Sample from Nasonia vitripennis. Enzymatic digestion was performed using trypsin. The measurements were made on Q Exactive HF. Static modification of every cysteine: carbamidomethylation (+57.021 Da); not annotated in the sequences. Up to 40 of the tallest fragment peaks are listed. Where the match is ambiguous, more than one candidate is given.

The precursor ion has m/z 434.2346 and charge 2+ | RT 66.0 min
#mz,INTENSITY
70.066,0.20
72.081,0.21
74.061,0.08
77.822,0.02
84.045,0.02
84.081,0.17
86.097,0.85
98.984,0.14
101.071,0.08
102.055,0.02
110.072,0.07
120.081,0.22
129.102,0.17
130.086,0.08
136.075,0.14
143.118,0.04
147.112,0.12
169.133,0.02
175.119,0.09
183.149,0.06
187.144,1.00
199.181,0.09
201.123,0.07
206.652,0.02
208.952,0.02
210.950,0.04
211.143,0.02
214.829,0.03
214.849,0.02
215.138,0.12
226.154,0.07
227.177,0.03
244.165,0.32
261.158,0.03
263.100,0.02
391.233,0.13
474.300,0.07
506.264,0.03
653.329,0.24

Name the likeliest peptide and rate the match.
TIFDFPK
Estimated confidence: almost certain, 99%

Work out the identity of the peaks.
70.066,Imm-P
74.061,a1
84.081,Imm-K-17
86.097,Imm-L/I
120.081,Imm-F
129.102,y1-18
130.086,y1-17
147.112,y1
187.144,a2
215.138,b2
226.154,y2-18
244.165,y2
261.158,internal IF
263.100,internal FD
391.233,y3
506.264,y4
653.329,y5

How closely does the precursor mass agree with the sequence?
The calculated m/z comes out at 434.2342, for an error of +1.0 ppm.

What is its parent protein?
Protein kinase domain-containing protein (100124216, A0A7M7G9J9), residues 169 to 175.

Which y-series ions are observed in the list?
y1, y2, y3, y4 and y5.